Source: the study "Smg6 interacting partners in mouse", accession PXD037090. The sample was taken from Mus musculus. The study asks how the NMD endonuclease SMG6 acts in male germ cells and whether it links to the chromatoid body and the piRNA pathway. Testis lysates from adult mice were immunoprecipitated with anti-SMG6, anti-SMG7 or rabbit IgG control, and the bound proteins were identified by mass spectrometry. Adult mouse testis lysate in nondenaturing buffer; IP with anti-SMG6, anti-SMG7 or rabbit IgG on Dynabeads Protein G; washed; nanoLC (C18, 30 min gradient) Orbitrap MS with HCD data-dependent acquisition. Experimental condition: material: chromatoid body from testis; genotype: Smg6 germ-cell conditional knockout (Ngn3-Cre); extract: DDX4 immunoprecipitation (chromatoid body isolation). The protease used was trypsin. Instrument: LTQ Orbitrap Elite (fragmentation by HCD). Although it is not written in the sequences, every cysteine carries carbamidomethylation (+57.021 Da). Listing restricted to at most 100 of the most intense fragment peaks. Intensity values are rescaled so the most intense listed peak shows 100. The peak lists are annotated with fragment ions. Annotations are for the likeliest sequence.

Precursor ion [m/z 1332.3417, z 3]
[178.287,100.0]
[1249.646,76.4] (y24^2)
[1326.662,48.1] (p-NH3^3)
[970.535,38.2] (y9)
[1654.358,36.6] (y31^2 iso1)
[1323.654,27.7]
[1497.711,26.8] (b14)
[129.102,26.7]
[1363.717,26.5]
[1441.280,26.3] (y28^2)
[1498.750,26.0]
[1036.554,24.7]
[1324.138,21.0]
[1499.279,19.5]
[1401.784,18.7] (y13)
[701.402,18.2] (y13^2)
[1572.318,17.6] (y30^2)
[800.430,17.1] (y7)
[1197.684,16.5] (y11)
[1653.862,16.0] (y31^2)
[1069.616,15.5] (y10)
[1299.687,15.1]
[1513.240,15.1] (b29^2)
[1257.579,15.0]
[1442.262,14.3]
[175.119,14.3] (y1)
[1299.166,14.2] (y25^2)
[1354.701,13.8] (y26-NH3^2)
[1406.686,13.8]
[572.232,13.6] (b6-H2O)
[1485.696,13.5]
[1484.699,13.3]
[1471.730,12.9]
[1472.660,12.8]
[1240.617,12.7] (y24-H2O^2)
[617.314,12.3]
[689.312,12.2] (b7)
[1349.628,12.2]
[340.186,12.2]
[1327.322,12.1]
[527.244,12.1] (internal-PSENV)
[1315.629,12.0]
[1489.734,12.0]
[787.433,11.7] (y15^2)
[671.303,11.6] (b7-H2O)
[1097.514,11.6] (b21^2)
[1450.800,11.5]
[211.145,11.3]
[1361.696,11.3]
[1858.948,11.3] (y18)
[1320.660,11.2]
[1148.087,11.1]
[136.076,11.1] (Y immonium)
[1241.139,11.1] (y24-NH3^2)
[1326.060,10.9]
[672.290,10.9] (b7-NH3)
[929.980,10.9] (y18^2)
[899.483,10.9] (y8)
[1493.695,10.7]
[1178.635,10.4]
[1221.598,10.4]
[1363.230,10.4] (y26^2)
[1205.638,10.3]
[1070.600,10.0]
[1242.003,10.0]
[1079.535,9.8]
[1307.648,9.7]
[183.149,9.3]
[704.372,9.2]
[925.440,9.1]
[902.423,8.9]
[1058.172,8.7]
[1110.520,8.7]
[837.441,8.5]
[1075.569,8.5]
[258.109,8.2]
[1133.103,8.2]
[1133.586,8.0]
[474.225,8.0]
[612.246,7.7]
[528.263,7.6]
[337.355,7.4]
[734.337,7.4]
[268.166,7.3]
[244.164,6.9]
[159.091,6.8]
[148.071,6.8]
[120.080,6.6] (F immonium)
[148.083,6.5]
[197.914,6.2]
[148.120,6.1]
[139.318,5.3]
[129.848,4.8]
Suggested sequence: ASNTSEVYFDGVKVPSENVLGEVGDGFKVAVNILNNGR (prob. 0.90)
Molecular formula: C175H276N48O59
Theoretical neutral mass: 3994.0072 Da
Precursor error: -1.0 ppm
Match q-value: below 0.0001
Protein's organism: Mus musculus
Observed mass: 3994.003 Da
Order taken from the database: A1-V7, F9-D10, G11-V12, P15-L20, E22-V23, G24-D25, G26-F27, N32-G37